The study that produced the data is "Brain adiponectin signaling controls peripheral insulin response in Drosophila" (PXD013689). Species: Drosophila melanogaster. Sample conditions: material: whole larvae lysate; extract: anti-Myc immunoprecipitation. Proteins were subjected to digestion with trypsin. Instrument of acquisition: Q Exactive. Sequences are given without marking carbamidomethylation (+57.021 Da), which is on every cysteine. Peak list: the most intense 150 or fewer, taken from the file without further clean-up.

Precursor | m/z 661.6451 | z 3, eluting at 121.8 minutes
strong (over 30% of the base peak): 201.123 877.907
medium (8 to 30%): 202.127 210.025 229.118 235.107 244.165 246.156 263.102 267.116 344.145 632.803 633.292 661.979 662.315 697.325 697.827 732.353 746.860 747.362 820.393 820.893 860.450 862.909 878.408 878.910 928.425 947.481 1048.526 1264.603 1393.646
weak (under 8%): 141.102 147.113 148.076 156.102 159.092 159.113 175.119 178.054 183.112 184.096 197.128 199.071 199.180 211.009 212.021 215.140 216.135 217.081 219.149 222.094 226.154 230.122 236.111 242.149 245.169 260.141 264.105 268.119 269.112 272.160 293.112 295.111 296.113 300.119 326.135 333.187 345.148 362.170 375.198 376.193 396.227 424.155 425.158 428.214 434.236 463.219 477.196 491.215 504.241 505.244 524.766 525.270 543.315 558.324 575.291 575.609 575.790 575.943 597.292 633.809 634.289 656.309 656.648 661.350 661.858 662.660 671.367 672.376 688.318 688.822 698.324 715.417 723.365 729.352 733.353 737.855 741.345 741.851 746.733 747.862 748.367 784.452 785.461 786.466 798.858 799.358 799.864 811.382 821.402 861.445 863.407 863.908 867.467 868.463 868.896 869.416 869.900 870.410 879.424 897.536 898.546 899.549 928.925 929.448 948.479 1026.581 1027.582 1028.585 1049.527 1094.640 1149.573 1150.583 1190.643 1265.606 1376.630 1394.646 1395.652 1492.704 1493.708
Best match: DIDFVEDTTSKVEEEAR
Estimated confidence: 99%
Alternatives: nothing close
Modified residues: none | Chemical formula: C83H131N21O35 | Monoisotopic mass: 1981.9116 Da | Bond coverage: 14 of 16 | Protein's organism: Drosophila melanogaster | Specificity: one end was not made by the enzyme
Peak identities: a2+ at 201.123; y15++ at 877.907; y15++ isotope at 878.408; b3+ at 344.145; y13++ at 746.860; b2+ at 229.118; int(DF) at 263.102; y13++ isotope at 747.362; y12++ at 697.325; y6+ at 732.353; y12+ at 1393.646; int(DF-CO) at 235.107; y2+ at 246.156; y8+ at 947.481; y15++ 2nd isotope at 878.910; y12++ isotope at 697.827; y11+ at 1264.603; y9+ at 1048.526; y14++ isotope at 820.893; y14++ at 820.393; y7+ at 860.450; a2+ isotope at 202.127; y11++ at 632.803; y10++ at 575.291; y12+ isotope at 1394.646; y10+ at 1149.573; y8+ isotope at 948.479; y12-H2O++ at 688.318; y1+ at 175.119; y9+ isotope at 1049.527; y4+ at 504.241; y11+ isotope at 1265.606; y12++ 2nd isotope at 698.324; int(DFV) at 362.170; y13++ 2nd isotope at 747.862; y15-H2O++ at 868.896; y10+ isotope at 1150.583; y14++ 2nd isotope at 821.402; y6+ isotope at 733.353; y12-H2O++ isotope at 688.822; b4+ at 491.215; b3+ isotope at 345.148; y3+ at 375.198; y7+ isotope at 861.445; a4+ at 463.219; int(DF) isotope at 264.105; int(DT) at 217.081; y12+ 2nd isotope at 1395.652; y10++ isotope at 575.790; y9++ at 524.766; y9++ isotope at 525.270; b2+ isotope at 230.122; y4+ isotope at 505.244; int(SK) at 216.135; y13-H2O++ at 737.855; y14-H2O++ at 811.382; int(DF-CO) isotope at 236.111; int(DT-H2O) at 199.071; y13+ at 1492.704; y13++ 3rd isotope at 748.367; b3-H2O+ at 326.135